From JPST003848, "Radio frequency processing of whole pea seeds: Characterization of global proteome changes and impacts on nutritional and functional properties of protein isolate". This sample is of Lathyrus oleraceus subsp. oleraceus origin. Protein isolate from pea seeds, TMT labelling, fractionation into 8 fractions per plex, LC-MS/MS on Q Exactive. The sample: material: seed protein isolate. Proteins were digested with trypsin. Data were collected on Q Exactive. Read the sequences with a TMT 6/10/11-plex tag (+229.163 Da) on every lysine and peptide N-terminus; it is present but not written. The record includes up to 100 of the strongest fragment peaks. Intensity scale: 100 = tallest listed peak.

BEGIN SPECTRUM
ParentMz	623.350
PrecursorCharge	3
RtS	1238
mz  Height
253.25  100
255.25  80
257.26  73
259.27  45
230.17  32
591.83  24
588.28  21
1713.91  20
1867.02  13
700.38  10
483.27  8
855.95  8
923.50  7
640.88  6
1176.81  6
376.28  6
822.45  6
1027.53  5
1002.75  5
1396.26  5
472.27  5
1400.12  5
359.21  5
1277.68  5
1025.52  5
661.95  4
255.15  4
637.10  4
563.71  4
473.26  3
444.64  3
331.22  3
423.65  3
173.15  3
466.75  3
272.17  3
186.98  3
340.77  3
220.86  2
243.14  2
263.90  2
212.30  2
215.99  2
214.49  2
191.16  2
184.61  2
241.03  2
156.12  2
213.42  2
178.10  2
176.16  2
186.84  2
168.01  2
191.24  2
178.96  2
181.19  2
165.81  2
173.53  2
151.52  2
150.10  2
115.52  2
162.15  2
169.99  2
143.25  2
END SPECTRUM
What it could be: {"ENDKTGSSNTK": "highly likely"}
Mods: only the fixed ones | Intensity explained: 16% | Cleavages seen: 7 of 10 | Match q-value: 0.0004 | From protein: Aspartyl aminopeptidase (KIW84_054054, A0A9D4WUR9) | Position in protein: 215-225 | Observed mass: 1867.028 Da
Annotation: 230.17 = tag ion; 331.22 = a1; 359.21 = b1; 376.28 = y1; 473.26 = b2; 588.28 = b3; 640.88 = y8^2; 822.45 = y6; 923.50 = y7; 1277.68 = b8